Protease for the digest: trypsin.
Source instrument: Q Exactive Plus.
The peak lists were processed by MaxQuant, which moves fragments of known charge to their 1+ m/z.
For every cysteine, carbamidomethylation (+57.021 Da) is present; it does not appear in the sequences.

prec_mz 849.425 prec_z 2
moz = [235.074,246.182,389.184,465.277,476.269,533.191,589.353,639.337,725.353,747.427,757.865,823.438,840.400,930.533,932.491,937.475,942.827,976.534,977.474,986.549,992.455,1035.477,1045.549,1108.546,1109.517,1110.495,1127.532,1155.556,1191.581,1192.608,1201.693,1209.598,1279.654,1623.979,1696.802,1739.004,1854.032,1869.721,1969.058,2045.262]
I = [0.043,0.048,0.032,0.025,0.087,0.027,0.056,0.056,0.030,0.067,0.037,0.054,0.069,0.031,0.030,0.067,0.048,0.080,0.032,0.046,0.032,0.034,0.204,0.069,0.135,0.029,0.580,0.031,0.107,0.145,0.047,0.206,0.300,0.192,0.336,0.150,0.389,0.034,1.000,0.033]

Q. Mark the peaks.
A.
- y2 +VK, 246.18
- y4 +TE, 476.27
- y5 +L, 589.35
- y8 +NNL, 930.53
- y9 +D, 1045.55
- y10 +F, 1192.61
- y11 +S, 1279.65

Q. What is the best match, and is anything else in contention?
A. ALSM(ox)SFDNNLLTEVK [0.99]

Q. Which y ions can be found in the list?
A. y2, y4, y5, y8, y9, y10 and y11.

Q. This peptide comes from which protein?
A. Cell surface protein SprA (BKM63_09260, A0A1J7BT01), residues 2276 to 2290 (shared; other genes: 1).